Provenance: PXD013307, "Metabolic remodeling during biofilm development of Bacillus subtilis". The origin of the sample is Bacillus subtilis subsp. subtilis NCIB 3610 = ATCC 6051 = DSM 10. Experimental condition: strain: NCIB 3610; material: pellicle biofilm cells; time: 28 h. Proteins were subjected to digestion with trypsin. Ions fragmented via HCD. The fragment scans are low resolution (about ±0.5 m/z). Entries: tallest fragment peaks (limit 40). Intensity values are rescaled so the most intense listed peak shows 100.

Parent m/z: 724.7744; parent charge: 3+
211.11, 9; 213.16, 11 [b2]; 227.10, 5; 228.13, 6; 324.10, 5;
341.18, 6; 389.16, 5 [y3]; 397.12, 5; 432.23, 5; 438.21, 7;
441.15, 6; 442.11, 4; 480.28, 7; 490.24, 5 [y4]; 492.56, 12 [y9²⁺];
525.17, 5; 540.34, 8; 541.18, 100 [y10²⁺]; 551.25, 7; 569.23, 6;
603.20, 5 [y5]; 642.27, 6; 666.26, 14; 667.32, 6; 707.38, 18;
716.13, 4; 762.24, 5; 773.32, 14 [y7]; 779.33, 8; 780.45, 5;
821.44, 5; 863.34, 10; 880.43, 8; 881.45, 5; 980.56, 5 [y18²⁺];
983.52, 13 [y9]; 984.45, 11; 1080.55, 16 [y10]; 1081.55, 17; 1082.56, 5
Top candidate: VIPILNLDITPPIGLLTNQK
Match confidence: 0.90
Alternative assignments: none found
PTMs: none
Molecular formula: C101H174N24O28
Calculated monoisotopic mass: 2171.2929 Da
Precursor error: +3.9 ppm
Share of listed intensity explained: 46%
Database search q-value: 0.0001
Residues whose order the peaks leave open: V1-I2, P3-T10, P12-I13, G14-L15, N18-K20